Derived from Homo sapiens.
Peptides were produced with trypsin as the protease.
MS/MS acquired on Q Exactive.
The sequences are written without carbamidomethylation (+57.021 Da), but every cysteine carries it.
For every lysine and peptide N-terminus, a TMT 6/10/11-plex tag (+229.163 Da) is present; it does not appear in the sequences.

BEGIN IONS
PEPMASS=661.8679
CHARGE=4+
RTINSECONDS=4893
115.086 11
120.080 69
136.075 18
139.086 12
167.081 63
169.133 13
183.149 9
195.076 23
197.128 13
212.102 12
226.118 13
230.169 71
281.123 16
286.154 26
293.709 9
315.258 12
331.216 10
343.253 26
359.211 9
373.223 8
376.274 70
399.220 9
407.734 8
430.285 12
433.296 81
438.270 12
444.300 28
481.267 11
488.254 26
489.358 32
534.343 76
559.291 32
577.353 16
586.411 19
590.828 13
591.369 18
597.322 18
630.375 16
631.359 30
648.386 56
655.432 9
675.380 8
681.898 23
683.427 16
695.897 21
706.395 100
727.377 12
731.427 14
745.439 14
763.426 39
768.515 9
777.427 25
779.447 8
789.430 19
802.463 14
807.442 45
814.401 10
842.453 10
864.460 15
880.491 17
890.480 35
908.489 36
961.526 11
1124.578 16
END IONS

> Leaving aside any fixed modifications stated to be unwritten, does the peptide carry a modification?
Yes, this peptide has phosphorylation on S16.

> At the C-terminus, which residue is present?
Residue: lysine (K).

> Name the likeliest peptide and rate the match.
EEAPASPLRPLYPQIS[Phospho]PLK
Match confidence: 98%

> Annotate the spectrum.
376.274 = y1, 489.358 = y2, 586.411 = y3, 293.709 = y3(2+), 359.211 = b1, 488.254 = b2, 559.291 = b3, 727.377 = b5, 590.828 = b9(2+), 695.897 = b11(2+), 777.427 = b12(2+), 655.432 = y4-H3PO4, 768.515 = y5-H3PO4, 675.380 = y9-H2O(2+), 331.216 = a1, 136.075 = imm(Y), 230.169 = cleaved tag

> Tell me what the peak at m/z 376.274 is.
What appears at m/z 376.274 is y1, namely the last residue (K), charge 1+.